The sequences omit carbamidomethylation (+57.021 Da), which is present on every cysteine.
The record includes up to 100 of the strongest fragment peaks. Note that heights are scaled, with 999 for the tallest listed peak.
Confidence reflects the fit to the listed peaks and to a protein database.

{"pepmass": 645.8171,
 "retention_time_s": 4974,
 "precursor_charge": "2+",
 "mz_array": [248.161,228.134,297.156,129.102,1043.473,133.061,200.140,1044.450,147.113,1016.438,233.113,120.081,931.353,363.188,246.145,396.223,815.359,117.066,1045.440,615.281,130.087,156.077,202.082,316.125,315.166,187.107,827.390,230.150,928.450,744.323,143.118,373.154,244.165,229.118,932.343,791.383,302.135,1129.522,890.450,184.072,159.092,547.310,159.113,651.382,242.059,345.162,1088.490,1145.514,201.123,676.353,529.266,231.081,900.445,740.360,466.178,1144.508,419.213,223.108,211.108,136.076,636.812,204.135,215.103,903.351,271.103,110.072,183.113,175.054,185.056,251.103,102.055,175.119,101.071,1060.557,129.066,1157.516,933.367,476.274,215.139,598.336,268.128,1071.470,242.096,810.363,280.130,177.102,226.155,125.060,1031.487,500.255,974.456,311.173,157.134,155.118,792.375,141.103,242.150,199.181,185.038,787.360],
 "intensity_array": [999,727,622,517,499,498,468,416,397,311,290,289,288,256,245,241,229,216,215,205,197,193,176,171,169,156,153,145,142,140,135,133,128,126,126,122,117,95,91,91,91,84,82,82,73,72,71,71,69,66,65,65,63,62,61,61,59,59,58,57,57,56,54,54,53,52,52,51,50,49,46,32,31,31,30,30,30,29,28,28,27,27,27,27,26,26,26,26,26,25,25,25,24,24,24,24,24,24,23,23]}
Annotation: 248.161: y2 | 129.102: y1-H2O | 1043.473: b10 | 147.113: y1 | 363.188: y3 | 815.359: b8 | 615.281: b6 | 130.087: y1-NH3 | 230.150: y2-H2O | 928.450: b9 | 744.323: b7 | 791.383: y7 | 890.450: y8 | 547.310: y5 | 676.353: y6 | 231.081: b2 | 900.445: a9 | 636.812: prec-H2O(2+) | 102.055: Imm-E | 1060.557: y10 | 476.274: y4 | 500.255: b5
Candidates, best first:
1. M[+15.9949]T[-18.0106]GLVDEAIDTK | good
PTMs: oxidation on M1 and dehydration on T2; Molecular formula: C54H91N13O21S; Calculated monoisotopic mass: 1289.6173 Da; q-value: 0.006; Species: Homo sapiens; Measured neutral mass: 1289.620 Da; Stretches of unproven order: M1-T2, G3-L4

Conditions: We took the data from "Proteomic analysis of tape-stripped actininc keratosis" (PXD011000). Sample from Homo sapiens. Conditions of this sample: material: skin stratum corneum (tape strip); clinical group: normal skin. Cleaved with trypsin. The measurements used Q Exactive as the mass spectrometer and HCD for fragmentation.